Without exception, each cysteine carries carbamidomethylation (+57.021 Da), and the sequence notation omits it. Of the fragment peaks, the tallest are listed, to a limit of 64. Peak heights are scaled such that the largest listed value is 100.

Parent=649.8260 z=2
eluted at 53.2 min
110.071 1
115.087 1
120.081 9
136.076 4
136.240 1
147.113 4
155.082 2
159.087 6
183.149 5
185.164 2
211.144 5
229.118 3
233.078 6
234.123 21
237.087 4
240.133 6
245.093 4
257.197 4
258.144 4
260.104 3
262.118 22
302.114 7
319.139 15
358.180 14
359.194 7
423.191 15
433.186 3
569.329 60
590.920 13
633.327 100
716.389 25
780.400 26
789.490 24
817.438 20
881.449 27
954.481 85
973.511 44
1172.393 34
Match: NFGVTFPIM(+15.99)EK (0.99)
Molecular formula: C60H91N13O17S | Calculated mass: 1297.6377 Da | Explained intensity: 54% | Cleavages seen: 7 of 10 | Source protein: Glutathione peroxidase-like peroxiredoxin GPX5 (GPX5, O22448) | Organism: Chlamydomonas reinhardtii
Peaks accounted for: 120.081 -> F immonium; 147.113 -> y1; 183.149 -> int PI-CO; 211.144 -> int PI; 234.123 -> a2; 245.093 -> b2-NH3; 258.144 -> y2-H2O; 262.118 -> b2; 302.114 -> b3-NH3; 319.139 -> b3; 358.180 -> int PIM(+15.99); 359.194 -> y3-CH4SO; 423.191 -> y3; 569.329 -> y5-CH4SO; 633.327 -> y5; 780.400 -> y6; 881.449 -> y7

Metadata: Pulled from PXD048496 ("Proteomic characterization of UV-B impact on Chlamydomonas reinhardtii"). Sample origin: Chlamydomonas reinhardtii. Recorded for this sample: material: cells, membrane-enriched pellet; treatment: control (UV-B blocked); time: 16 h; medium: High Salt Medium. Protein cleavage by trypsin. The peptides were measured on Q Exactive HF.